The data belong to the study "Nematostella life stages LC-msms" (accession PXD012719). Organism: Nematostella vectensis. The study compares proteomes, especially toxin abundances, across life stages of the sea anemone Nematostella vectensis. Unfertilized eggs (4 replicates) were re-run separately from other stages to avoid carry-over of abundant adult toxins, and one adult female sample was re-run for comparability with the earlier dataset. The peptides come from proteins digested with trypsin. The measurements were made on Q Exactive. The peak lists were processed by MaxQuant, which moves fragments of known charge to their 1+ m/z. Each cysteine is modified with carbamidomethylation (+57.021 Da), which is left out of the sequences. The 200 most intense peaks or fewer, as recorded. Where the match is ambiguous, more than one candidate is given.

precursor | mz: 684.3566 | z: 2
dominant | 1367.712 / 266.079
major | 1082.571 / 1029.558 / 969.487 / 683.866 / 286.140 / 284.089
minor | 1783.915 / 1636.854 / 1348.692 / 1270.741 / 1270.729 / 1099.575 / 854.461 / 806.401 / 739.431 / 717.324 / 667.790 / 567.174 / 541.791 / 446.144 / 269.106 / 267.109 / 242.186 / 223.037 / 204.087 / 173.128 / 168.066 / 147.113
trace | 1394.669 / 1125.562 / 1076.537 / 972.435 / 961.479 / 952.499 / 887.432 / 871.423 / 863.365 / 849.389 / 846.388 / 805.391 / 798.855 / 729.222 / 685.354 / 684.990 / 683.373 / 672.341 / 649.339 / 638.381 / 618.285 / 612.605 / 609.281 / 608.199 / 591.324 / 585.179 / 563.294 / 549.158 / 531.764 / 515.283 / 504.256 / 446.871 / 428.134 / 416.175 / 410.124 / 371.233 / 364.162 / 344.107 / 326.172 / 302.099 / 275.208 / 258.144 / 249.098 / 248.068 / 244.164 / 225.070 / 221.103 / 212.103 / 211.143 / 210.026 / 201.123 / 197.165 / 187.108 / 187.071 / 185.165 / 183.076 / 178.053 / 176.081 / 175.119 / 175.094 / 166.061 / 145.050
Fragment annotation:
y1 147.113
y2 275.208
y5 638.381
y6 739.431
y7 854.461
y8 969.487
y9 1082.571
y9²⁺ 541.791
y10²⁺ 591.324
b2 187.071
b3 286.140
a3 258.144
parent 1367.712
Candidate: ADVIDDTSYLKK
Match probability: 0.99
Modifications: none; Precursor mass error: +0.5 ppm; Protein match: Prohibitin (NEMVEDRAFT_v1g242223, A7S1L7); Species: Nematostella vectensis; Residues whose order the peaks leave open: A1-D2, S8-L10